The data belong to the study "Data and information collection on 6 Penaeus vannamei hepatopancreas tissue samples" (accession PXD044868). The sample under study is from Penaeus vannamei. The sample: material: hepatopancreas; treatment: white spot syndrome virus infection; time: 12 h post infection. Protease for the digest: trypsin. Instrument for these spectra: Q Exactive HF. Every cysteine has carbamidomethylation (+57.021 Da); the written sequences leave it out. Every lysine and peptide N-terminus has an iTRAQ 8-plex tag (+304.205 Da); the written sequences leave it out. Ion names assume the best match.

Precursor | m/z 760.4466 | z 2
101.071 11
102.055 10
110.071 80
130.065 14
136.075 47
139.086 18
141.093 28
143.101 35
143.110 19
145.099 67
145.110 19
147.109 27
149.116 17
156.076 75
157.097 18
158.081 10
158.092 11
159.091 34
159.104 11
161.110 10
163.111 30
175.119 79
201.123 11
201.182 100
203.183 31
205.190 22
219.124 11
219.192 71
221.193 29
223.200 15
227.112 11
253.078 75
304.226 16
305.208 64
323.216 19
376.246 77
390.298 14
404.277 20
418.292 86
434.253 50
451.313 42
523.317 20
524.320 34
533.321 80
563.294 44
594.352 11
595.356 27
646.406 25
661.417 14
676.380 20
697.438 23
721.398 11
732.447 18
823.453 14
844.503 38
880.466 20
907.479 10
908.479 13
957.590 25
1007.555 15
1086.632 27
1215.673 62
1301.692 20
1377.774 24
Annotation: 102.055: imm(E); 158.092: y1-NH3+; 175.119: y1+; 434.253: b1+; 563.294: b2+; 676.380: b3+; 697.438: y7+; 823.453: b4+; 844.503: y8+; 880.466: b5+; 957.590: y9+; 1086.632: y10+
Likeliest peptide: EEIFGPVVAVR (0.99)
Theoretical neutral mass: 1518.8713 Da | Mass error: +4.8 ppm | Intensity explained: 18% | Bond coverage: 6 of 10 | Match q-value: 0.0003 | From protein: Succinate-semialdehyde dehydrogenase (C7M84_004130, A0A423TLB5) | Position in protein: 414-424